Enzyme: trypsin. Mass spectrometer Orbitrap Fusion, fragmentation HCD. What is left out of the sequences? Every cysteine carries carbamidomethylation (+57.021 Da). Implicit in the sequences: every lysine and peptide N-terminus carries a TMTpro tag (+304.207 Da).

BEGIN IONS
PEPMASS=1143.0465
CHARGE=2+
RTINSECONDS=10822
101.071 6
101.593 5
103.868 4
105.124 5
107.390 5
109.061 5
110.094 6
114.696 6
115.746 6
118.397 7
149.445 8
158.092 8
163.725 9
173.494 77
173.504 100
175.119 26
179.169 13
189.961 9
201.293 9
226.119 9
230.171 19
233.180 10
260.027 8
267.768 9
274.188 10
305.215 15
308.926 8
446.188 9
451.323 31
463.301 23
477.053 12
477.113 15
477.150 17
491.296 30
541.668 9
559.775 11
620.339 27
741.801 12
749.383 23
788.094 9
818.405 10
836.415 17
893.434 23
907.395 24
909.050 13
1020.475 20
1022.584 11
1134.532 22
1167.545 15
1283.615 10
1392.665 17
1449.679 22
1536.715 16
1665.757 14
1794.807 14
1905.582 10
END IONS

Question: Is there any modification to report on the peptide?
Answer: Modifications to report: none.

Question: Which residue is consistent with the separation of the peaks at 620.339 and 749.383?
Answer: The residue matching the gap of 129.044 is glutamate (E), residue mass 129.043.

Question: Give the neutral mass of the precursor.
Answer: 2284.078 Da, which is the difference m/z − 1.00728 multiplied by 2.

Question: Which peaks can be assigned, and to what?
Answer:
101.071  immonium Q
158.092  y1-NH3
175.119  y1
226.119  internal PQ
274.188  y2
305.215  whole tag
463.301  a1
491.296  b1
620.339  b2
749.383  b3
818.405  b4-H2O
836.415  b4
893.434  b5
907.395  y7
1020.475  y8
1134.532  precursor-NH3^2
1167.545  y9
1392.665  y11
1449.679  y12
1536.715  y13
1665.757  y14
1794.807  y15

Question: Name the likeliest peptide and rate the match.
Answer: WEESGPQFITNCEEVR
Match probability: 99%

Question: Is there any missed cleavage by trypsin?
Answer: No, none.

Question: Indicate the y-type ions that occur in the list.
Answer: y1, y2, y7, y8, y9, y11, y12, y13, y14 and y15.